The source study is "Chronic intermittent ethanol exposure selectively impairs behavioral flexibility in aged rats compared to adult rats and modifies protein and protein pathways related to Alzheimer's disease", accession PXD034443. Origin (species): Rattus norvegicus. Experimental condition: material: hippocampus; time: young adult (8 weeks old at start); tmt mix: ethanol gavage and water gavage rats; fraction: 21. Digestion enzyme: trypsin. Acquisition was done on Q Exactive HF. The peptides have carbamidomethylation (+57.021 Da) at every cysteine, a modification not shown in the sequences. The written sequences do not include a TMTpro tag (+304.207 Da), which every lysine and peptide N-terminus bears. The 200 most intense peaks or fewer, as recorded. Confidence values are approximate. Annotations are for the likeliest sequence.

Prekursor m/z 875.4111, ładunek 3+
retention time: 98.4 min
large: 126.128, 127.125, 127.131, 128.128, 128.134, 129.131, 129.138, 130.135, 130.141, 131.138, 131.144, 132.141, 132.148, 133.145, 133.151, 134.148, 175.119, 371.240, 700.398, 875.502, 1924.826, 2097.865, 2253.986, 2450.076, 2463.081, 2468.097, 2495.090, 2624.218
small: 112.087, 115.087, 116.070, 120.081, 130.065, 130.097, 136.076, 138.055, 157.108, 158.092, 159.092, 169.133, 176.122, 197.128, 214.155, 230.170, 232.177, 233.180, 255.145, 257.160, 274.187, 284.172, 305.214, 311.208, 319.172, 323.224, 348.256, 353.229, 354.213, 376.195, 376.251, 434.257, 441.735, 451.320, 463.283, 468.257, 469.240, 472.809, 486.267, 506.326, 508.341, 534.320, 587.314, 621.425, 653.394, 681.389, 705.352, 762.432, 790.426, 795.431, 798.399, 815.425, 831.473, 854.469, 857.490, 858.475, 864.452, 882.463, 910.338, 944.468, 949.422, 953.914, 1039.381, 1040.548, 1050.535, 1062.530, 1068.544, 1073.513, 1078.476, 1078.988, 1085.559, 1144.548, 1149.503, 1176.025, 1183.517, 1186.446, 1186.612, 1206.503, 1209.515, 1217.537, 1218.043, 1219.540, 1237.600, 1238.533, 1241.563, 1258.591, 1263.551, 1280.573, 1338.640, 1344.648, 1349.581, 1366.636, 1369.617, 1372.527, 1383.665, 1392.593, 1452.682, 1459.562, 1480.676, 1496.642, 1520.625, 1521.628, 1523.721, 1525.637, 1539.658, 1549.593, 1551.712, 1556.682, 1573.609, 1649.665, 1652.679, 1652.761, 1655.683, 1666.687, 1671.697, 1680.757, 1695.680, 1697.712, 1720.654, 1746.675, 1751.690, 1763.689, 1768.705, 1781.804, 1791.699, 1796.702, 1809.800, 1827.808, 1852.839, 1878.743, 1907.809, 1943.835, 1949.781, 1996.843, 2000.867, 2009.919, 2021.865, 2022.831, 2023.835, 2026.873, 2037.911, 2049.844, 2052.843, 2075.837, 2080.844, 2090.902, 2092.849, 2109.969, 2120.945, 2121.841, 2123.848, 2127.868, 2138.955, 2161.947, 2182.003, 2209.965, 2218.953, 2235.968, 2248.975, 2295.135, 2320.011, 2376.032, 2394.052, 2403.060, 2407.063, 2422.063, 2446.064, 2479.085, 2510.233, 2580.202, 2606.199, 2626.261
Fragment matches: y3+ 371.240 | precursor+ 2624.218 | b17+ 2253.986 | y1+ 175.119 | b14+ 1924.826 | reporter ion 126.128 | reporter ion 128.134 | y6+ 700.398 | reporter ion 131.138 | reporter ion 129.131 | reporter ion 127.125 | reporter ion 130.135 | reporter ion 131.144 | reporter ion 130.141 | reporter ion 132.141 | reporter ion 127.131 | reporter ion 133.145 | reporter ion 128.128 | reporter ion 134.148 | reporter ion 129.138 | reporter ion 133.151 | reporter ion 132.148 | y3-NH3+ 354.213 | b17-H2O+ 2235.968 | b1+ 376.251 | b6+ 882.463 | b12+ 1680.757 | imm(W) 159.092 | imm(F) 120.081 | y3-H2O+ 353.229 | internal-PV-CO 169.133 | y19+ 2248.975 | b13+ 1809.800 | y7+ 815.425 | b4+ 681.389 | internal-PV 197.128 | y8+ 944.468 | y11+ 1258.591 | b3+ 534.320 | b16+ 2138.955 | b15+ 2037.911 | b5+ 795.431 | b10+ 1480.676 | b9+ 1366.636 | y1-NH3+ 158.092 | a1+ 348.256 | b2+ 463.283 | cleaved tag 305.214 | y18+ 2161.947 | b14-NH3+ 1907.809 | y4-NH3+ 469.240 | y2-NH3+ 257.160 | y10+ 1144.548 | b6-H2O+ 864.452 | a12+ 1652.761 | b16-H2O+ 2120.945 | a11+ 1523.721 | a13+ 1781.804 | y9+ 1073.513 | y11-NH3+ 1241.563 | a9+ 1338.640 | b7+ 1068.544 | y4+ 486.267 | imm(R-NH3) 112.087 | y17+ 2090.902 | y1+ 13C 176.122 | y5+ 587.314 | y12-NH3+ 1392.593 | b11+ 1551.712 | y13-NH3+ 1539.658 | y16+ 1943.835 | y1-H2O+ 157.108 | a7+ 1040.548 | y2+ 274.187 | a4+ 653.394 | y7-NH3+ 798.399 | a6+ 854.469 | y4-H2O+ 468.257 | a10+ 1452.682 | y13+ 1556.682 | b7-H2O+ 1050.535 | a15+ 2009.919 | a3+ 506.326
Top candidate: ASAFNSWFENAEEDLTDPVR, carrying a sodium ion in place of a proton (+21.982 Da) at an undetermined site
Conf.: 90%
Measured neutral mass: 2623.211 Da